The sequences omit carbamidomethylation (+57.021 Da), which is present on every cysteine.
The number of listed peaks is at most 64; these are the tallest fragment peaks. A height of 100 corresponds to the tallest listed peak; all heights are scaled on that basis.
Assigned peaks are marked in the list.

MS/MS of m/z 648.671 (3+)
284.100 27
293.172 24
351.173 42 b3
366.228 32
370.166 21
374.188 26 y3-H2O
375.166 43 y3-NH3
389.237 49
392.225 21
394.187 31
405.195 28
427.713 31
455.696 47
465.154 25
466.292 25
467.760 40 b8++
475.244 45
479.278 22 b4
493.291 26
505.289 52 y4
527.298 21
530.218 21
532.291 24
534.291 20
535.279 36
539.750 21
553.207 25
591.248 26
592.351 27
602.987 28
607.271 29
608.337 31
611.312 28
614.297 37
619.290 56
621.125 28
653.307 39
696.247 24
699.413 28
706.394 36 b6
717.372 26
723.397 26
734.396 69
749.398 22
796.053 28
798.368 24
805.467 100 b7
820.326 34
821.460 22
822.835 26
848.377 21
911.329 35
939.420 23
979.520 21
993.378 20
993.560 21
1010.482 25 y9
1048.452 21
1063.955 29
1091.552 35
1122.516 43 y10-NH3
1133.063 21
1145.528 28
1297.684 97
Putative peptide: NVHKQVVEGGYEVLNMK, 0.90
Mods: none | Formula: C85H138N24O26S | Theoretical neutral mass: 1942.9935 Da | Share of listed intensity explained: 21% | Backbone bonds with an ion: 6 of 16 | Protein match: L-lactate dehydrogenase C chain (Ldhc, P00342) | Precursor neutral mass: 1942.991 Da

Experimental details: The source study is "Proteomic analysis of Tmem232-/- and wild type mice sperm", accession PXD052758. The sample comes from Mus musculus. Digestion enzyme: trypsin. Instrument | timsTOF Pro. Fragment m/z values are singly charged equivalents where a charge could be assigned, and as recorded otherwise.